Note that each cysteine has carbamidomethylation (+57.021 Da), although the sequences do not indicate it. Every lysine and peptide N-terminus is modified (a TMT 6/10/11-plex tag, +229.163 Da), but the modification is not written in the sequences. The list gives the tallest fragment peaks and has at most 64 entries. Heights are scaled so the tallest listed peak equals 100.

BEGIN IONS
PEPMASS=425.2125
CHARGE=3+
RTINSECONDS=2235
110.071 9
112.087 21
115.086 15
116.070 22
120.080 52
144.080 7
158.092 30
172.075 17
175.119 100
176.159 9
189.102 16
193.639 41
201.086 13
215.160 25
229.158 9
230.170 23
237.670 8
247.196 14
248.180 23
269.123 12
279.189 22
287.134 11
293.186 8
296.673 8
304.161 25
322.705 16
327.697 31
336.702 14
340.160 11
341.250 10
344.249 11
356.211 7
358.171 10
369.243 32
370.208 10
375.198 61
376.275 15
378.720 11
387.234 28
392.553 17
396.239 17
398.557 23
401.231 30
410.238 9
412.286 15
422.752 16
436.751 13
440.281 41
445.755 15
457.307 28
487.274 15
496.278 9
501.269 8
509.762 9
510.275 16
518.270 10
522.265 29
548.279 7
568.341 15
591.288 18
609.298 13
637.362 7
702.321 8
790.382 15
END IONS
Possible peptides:
1. RAQS[Phospho]FAER (99%)
PTMs: phosphorylation on S4 | Molecular formula: C48[13C]4H86N16[15N]O18P | Calculated mass: 1272.6179 Da | Precursor mass error: -1.7 ppm | Cleavages seen: 7 of 7 | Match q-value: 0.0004 | Species: Homo sapiens | Precursor neutral mass: 1272.616 Da
Marked peaks:
- 112.087: Imm-R-NH3
- 120.080: Imm-F
- 158.092: y1-NH3
- 175.119: y1
- 193.639: b1(2+)
- 201.086: AE internal
- 229.158: b2(2+)
- 230.170: cleaved tag
- 287.134: y2-NH3
- 293.186: b3(2+)
- 304.161: y2
- 327.697: b4-H3PO4(2+)
- 358.171: y3-NH3
- 375.198: y3
- 392.553: prec-H3PO4(3+)
- 401.231: b5-H3PO4(2+)
- 436.751: b6-H3PO4(2+)
- 440.281: b2-NH3
- 457.307: b2
- 501.269: b7-H3PO4(2+)
- 522.265: y4
- 568.341: b3-NH3
- 591.288: y5-H3PO4
- 790.382: y7-H3PO4

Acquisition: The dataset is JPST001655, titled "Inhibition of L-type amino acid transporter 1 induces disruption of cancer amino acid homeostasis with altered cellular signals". Sample source (organism): Homo sapiens. The sample: material: biliary tract cancer cells; strain: KKU-055; time: 30 min; extract: Fe(III)-IMAC phosphopeptide enrichment. The proteins were cleaved with trypsin. The measurements were made on Q Exactive.